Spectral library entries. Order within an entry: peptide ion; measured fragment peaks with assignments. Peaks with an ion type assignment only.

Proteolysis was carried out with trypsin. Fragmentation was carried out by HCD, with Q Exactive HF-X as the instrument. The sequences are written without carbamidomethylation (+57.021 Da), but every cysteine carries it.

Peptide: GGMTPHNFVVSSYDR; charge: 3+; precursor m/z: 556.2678
<peaks>
104.055(37) (immonium M)
110.073(54) (immonium H)
120.083(11) (immonium F)
136.078(9) (immonium Y)
159.115(46) (VS-CO internal)
169.100(5) (VS-H2O internal)
175.122(31) (y1)
187.111(30) (VS internal)
235.123(14) (PH internal)
246.095(5) (b3)
252.114(6) (HN internal)
347.142(6) (b4)
349.167(7) (PHN internal)
399.181(5) (HNF internal)
412.684(7) (b8-H2O 2+)
453.215(14) (y3)
496.238(7) (PHNF internal)
540.248(29) (y4)
612.303(15) (y10 2+)
627.282(100) (y5)
660.831(9) (y11 2+)
726.351(79) (y6)
842.372(22) (b8)
941.443(21) (b9)
1086.537(11) (y9)
</peaks>
Match probability: 99%

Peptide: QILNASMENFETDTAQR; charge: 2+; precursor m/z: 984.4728
<peaks>
101.073(25) (a1)
175.122(21) (y1)
214.158(100) (a2)
224.142(18) (b2-H2O)
225.126(16) (b2-NH3)
242.153(84) (b2)
337.228(21) (b3-H2O)
338.212(16) (b3-NH3)
355.239(32) (b3)
374.219(18) (y3)
452.256(23) (b4-NH3)
475.270(43) (y4)
523.295(64) (b5-NH3)
590.300(16) (y5)
691.346(33) (y6)
820.391(35) (y7)
967.454(30) (y8)
975.470(55) (parent-H2O 2+)
1081.507(44) (y9)
1210.550(42) (y10)
1341.591(34) (y11)
1428.624(56) (y12)
1499.667(25) (y13)
1613.706(29) (y14)
1726.796(17) (y15)
</peaks>
Match probability: 99%

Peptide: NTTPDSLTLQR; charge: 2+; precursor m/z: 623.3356
<peaks>
175.122(7) (y1)
185.095(6) (PD-CO internal)
188.106(11) (a2)
198.090(11) (b2-H2O)
199.074(7) (b2-NH3)
213.090(10) (PD internal)
216.101(56) (b2)
299.140(12) (b3-H2O)
300.121(4) (b3-NH3)
303.182(3) (y2)
317.150(6) (b3)
413.206(3) (PDSL internal)
416.270(3) (y3)
456.258(4) (y8-H2O 2+)
465.263(22) (y8 2+)
506.782(9) (y9-H2O 2+)
515.786(9) (y9 2+)
517.317(11) (y4)
630.402(6) (y5)
717.435(22) (y6)
832.464(10) (y7)
912.499(3) (y8-NH3)
929.518(100) (y8)
1030.566(16) (y9)
</peaks>
Match probability: 99%